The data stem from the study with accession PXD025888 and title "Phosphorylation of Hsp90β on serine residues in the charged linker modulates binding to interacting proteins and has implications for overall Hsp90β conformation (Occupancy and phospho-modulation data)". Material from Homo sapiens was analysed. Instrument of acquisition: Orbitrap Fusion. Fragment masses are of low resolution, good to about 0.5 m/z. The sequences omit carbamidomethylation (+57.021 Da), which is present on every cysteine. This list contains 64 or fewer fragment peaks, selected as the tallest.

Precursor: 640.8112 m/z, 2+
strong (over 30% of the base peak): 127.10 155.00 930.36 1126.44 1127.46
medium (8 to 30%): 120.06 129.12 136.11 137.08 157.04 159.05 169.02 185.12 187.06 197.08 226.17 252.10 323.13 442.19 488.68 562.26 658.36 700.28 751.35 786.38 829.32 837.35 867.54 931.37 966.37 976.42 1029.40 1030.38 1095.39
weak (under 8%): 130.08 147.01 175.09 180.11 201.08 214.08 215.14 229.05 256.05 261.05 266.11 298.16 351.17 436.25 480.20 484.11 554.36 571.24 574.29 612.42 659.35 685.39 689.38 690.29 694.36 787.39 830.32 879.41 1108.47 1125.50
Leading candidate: GPPVTEEEWAR[Label:13C(6)15N(4)] (prob. 99%)
Calculated monoisotopic mass: 1279.6072 Da
Mass error: +0.5 ppm
Explained intensity: 58%
Bonds covered: 10 of 10
Protein match: TBC1 domain family member 17 (TBC1D17, Q9HA65)
Protein positions: 278-288
Taxon: Homo sapiens
Precursor neutral mass: 1279.608 Da
Fragment assignments:
185.12 y1+
256.05 y2+
442.19 y3+
571.24 y4+
700.28 y5+
829.32 y6+
930.36 y7+
1029.40 y8+
1126.44 y9+
612.42 y10++
155.00 b2+
252.10 b3+
351.17 b4+
1108.47 y9-H2O+
137.08 b2-H2O+
127.10 a2+
323.13 a4+
159.05 immonium W
830.32 y6+ isotope
931.37 y7+ isotope
1030.38 y8+ isotope
1127.46 y9+ isotope